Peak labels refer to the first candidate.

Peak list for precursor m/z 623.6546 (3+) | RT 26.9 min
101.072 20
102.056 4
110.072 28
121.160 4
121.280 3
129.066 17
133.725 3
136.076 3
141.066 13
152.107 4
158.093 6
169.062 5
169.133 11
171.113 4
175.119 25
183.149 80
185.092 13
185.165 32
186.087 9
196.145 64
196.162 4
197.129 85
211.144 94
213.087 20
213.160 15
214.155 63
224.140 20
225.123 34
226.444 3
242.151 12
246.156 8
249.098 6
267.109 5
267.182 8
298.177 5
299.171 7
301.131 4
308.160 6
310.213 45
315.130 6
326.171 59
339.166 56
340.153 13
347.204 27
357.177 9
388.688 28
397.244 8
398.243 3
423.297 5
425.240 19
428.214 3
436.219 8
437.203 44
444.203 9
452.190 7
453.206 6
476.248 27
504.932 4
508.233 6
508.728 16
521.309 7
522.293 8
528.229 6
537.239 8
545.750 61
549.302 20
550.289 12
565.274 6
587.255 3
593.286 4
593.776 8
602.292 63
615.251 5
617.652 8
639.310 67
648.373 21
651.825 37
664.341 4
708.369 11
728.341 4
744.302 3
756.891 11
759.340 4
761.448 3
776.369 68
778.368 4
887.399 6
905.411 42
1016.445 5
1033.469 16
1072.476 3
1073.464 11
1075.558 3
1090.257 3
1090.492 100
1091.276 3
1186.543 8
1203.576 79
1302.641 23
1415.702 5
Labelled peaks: 175.119 (y1), 246.156 (y2), 347.204 (y3), 476.248 (y4), 639.310 (y5), 776.369 (y6), 388.688 (y6++), 905.411 (y7), 453.206 (y7++), 1033.469 (y8), 1090.492 (y9), 545.750 (y9++), 1203.576 (y10), 602.292 (y10++), 1302.641 (y11), 651.825 (y11++), 708.369 (y12++), 756.891 (y13++), 504.932 (y13+++), 242.151 (b2), 357.177 (b3), 158.093 (y1-NH3), 759.340 (y6-NH3), 887.399 (y7-H2O), 444.203 (y7-H2O++), 1016.445 (y8-NH3), 508.233 (y8-H2O++), 508.728 (y8-NH3++), 1072.476 (y9-H2O), 1073.464 (y9-NH3), 537.239 (y9-NH3++), 1186.543 (y10-NH3), 593.286 (y10-H2O++), 593.776 (y10-NH3++), 224.140 (b2-H2O), 225.123 (b2-NH3), 339.166 (b3-H2O), 340.153 (b3-NH3), 436.219 (b4-H2O), 437.203 (b4-NH3), 549.302 (b5-H2O), 550.289 (b5-NH3), 648.373 (b6-H2O), 101.072 (a1), 214.155 (a2), 617.652 (precursor-H2O+++), 171.113 (int(IG)), 183.149 (int(PL-CO)), 185.092 (int(DP-CO)), 185.165 (int(LV-CO)), 186.087 (int(GQ)), 211.144 (int(PL)), 213.087 (int(DP)), 213.160 (int(LV)), 249.098 (int(EH-H2O)), 267.109 (int(EH)), 299.171 (int(IGQ)), 301.131 (int(HY)), 310.213 (int(PLV)), 315.130 (int(GQE)), 326.171 (int(LDP)), 398.243 (int(VIGQ)), 423.297 (int(PLVI)), 425.240 (int(DPLV)), 428.214 (int(IGQE)), 452.190 (int(GQEH)), 102.056 (imm. E), 110.072 (imm. H), 136.076 (imm. Y)
Best match: QLDPLVIGQEHYETAR (near certain, 99%)
Mods: none
Mass error: -0.5 ppm
Bond coverage: 14 of 15
Measured neutral mass: 1867.942 Da
Stretches of unproven order: Q1-L2

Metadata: Derived from Methylomonas sp. Recorded for this sample: strain: DH-1; material: cells; medium: nitrate mineral salts medium with 20% methane. Digestion enzyme: trypsin. MS instrument: Q Exactive Plus | fragmentation: HCD.